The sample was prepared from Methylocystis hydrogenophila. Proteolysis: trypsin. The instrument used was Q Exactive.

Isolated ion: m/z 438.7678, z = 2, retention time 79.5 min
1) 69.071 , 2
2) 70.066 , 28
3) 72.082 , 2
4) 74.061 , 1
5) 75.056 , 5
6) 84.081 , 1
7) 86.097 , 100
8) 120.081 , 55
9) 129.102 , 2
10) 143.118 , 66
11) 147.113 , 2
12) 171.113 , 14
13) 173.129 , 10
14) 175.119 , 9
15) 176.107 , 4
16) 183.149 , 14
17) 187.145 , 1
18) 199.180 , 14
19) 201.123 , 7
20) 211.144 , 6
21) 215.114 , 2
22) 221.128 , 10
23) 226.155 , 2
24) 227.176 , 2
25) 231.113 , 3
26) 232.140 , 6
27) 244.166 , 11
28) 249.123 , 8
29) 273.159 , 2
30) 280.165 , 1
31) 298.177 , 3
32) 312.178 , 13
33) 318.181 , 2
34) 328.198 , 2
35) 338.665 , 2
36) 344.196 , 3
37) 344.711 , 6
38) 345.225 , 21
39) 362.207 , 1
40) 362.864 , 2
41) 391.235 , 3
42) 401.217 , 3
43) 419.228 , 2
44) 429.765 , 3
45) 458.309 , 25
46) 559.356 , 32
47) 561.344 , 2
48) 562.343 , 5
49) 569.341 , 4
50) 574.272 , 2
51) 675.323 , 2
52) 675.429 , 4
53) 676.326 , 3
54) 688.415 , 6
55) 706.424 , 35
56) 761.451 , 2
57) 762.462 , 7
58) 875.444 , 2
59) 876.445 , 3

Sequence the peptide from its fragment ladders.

The neutral mass of the precursor (m/z 438.7678, 2+) is 875.521 Da.

y series, C-terminal residue first, counted from water plus a proton (19.018):
y1 175.119: +156.101 = R
y2 232.140: +57.021 = G
y3 345.225: +113.085 = L/I
y4 458.309: +113.084 = L/I
y5 559.356: +101.047 = T
y6 706.424: +147.068 = F
Spacing between the final y ion and MH+: 170.10 = possibly A + V, or G + L/I

Starting from a proton (1.007), the b series reads from the N-terminus:
b2 171.113: +170.106 = possibly A + V, or G + L/I
b3 318.181: +147.068 = F
b4 419.228: +101.047 = T

Putting the steps together: [170.106]FTLLGR. This is not a full sequence. L stands for leucine or isoleucine, which have the same mass.

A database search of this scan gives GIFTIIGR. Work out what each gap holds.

GI weighs 170.106, for the gap of 170.106.
Calculated mass 875.523 Da; observed 875.521 Da.

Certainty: secure, 99%
Fragment annotation:
y1	175.12
y2	232.14
y3	345.23
y4	458.31
y5	559.36
y6	706.42
b2	171.11
b3	318.18
b4	419.23
y2-NH3	215.11
y3-NH3	328.20
y6-H2O	688.42
y6-H2O++	344.71
b4-H2O	401.22
a2	143.12
a4	391.24
precursor-H2O++	429.77
int II-CO	199.18
int FT-CO	221.13
int II	227.18
int FT-H2O	231.11
int FT	249.12
int IFT-H2O	344.20
int IFT	362.21
imm(T)	74.06
imm(L/I)	86.10
imm(F)	120.08